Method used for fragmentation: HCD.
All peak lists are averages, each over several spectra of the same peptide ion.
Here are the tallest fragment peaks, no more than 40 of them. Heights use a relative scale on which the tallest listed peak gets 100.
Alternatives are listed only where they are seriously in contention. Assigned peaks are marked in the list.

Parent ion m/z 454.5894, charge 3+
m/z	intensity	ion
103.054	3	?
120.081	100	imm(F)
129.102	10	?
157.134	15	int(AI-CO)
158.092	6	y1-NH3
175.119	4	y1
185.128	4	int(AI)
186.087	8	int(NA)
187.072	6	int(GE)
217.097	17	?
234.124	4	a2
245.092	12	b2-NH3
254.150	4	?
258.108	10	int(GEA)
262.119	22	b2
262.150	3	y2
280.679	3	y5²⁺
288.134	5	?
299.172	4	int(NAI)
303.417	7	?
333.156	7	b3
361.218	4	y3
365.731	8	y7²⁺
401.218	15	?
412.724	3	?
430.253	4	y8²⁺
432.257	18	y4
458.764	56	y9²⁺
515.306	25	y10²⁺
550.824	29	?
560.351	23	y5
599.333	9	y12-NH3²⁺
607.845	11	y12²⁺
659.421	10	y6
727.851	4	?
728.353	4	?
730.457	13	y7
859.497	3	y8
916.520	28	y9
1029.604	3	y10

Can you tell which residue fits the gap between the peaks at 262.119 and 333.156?
They sit 71.037 apart, and that matches alanine (A) (residue mass 71.037).

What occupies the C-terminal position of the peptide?
Arginine [R].

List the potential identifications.
#1 FNAIGEAVKAVSR: very strong

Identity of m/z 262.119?
m/z 262.119 is b2: the first 2 residues (FN), charge 1+.

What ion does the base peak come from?
m/z 120.081, ion imm(F), the immonium ion of phenylalanine.